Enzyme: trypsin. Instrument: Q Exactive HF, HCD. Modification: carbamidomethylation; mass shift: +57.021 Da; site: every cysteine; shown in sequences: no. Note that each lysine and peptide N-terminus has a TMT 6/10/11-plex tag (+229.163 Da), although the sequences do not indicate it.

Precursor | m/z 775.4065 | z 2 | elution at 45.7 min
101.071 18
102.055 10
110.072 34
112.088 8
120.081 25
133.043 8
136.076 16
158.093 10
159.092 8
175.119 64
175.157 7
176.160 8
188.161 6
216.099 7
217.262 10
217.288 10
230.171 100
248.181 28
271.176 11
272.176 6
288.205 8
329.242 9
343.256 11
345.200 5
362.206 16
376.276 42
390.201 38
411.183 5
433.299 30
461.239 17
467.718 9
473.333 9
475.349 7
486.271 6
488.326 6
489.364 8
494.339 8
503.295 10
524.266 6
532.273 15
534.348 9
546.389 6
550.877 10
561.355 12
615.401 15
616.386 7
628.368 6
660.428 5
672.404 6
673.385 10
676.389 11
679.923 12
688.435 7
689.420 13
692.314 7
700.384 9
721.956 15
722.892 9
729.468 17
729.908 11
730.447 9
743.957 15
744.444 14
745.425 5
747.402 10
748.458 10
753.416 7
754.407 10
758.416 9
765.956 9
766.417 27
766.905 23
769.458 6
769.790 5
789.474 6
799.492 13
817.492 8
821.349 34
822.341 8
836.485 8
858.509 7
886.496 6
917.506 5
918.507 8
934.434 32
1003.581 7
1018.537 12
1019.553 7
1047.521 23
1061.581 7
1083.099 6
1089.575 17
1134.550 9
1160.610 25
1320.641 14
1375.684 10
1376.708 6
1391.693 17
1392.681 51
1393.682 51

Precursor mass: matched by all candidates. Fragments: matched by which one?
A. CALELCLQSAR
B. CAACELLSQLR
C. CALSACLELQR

Candidate B. Matches (b and y ions) = 6 for A, 17 for B and 7 for C.

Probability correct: 0.99
Labelled peaks: 101.071 [immonium Q], 102.055 [immonium E], 112.088 [immonium R-NH3], 133.043 [immonium C(cam)], 158.093 [y1-NH3], 175.119 [y1], 230.171 [tag ion], 271.176 [y2-NH3], 288.205 [y2], 362.206 [a1], 390.201 [b1], 461.239 [b2], 486.271 [y4-NH3], 503.295 [y4], 532.273 [b3], 692.314 [b4], 729.468 [y6], 821.349 [b5], 858.509 [y7], 934.434 [b6], 1018.537 [y8], 1047.521 [b7], 1089.575 [y9], 1134.550 [b8], 1160.610 [y10], 1375.684 [b10]